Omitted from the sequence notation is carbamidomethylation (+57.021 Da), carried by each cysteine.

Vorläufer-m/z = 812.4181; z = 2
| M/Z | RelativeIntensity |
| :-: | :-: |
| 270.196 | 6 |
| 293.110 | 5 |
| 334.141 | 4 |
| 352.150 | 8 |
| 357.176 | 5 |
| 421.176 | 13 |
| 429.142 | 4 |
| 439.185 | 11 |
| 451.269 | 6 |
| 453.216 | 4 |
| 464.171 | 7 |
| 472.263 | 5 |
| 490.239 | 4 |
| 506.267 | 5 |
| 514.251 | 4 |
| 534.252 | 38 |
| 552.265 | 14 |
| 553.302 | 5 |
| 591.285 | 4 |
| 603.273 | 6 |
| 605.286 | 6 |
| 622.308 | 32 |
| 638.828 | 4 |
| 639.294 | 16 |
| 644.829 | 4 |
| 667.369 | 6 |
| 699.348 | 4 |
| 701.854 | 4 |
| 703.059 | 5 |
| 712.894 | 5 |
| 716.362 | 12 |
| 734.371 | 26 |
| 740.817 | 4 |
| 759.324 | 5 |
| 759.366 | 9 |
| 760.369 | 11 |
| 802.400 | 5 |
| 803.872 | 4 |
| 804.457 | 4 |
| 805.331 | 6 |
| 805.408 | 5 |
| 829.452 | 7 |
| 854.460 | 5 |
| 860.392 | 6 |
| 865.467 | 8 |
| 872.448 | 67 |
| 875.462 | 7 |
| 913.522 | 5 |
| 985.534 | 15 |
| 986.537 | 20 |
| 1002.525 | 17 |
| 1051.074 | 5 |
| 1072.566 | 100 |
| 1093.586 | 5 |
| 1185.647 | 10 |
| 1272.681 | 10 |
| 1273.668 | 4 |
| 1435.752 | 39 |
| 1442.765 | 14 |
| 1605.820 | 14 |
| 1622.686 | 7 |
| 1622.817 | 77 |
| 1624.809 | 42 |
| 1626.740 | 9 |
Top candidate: STYSISIIHPK[hydroxyisobutyryl]EY [0.90]
Modified residues: hydroxyisobutyrylation on K11; Error: +1.5 ppm; Share of listed intensity explained: 55%; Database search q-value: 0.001; Source protein: Glutamyl aminopeptidase (Enpep, P16406); Position in protein: 233-245; Observed mass: 1622.822 Da; Termini: one end was not made by the enzyme; Stretches of unproven order: S1-T2, P10-Y13
Peaks accounted for: y2-H2O at 293.110 | b3-H2O at 334.141 | b3 at 352.150 | b4-H2O at 421.176 | b4 at 439.185 | int SIIH at 451.269 | b5-H2O at 534.252 | b5 at 552.265 | y4-NH3 at 605.286 | y4 at 622.308 | b6 at 639.294 | b7-H2O at 734.371 | y5 at 759.366 | b8 at 865.467 | y6 at 872.448 | y7 at 985.534 | b9 at 1002.525 | y8 at 1072.566 | y9 at 1185.647 | y10 at 1272.681 | y11 at 1435.752

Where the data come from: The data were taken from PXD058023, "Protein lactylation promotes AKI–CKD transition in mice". Organism of origin: Mus musculus. Conditions of this sample: material: kidney. The digest was prepared with trypsin. MS/MS acquired on timsTOF Pro. Fragment m/z values are singly charged equivalents where a charge could be assigned, and as recorded otherwise.